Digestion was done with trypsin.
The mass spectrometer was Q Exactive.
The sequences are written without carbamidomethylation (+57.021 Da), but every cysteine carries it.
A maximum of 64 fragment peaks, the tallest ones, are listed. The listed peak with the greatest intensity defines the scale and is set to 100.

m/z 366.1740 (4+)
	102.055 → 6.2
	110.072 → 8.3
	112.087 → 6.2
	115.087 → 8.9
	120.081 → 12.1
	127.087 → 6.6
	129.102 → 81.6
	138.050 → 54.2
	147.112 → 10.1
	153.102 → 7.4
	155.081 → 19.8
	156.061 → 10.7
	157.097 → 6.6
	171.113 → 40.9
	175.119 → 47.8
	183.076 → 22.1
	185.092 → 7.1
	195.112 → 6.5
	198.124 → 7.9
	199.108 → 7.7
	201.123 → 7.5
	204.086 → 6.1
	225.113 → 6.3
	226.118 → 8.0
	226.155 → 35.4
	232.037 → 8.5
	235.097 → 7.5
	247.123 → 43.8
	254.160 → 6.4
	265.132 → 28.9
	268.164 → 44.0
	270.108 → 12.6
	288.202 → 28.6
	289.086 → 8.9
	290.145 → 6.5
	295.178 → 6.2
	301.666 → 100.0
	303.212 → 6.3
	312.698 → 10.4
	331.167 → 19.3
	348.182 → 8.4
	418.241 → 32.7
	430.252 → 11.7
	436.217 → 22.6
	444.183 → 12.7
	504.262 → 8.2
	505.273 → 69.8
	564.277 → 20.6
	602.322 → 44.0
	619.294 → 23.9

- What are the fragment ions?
  175.12 = y1, 290.15 = y2, 418.24 = y3, 505.27 = y4, 602.32 = y5, 301.67 = y5^2, 436.22 = y8^2, 199.11 = b2, 171.11 = a2, 268.16 = a3, 127.09 = int(PG-28), 155.08 = int(PG), 157.10 = int(PS-28), 185.09 = int(PS), 195.11 = int(PP), 226.16 = int(PK), 270.11 = int(PGD), 112.09 = immonium R-17

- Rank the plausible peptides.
  TPPKS[Phospho]PGDPSKDR (strong); else T[Phospho]PPKSPGDPSKDR (very weak)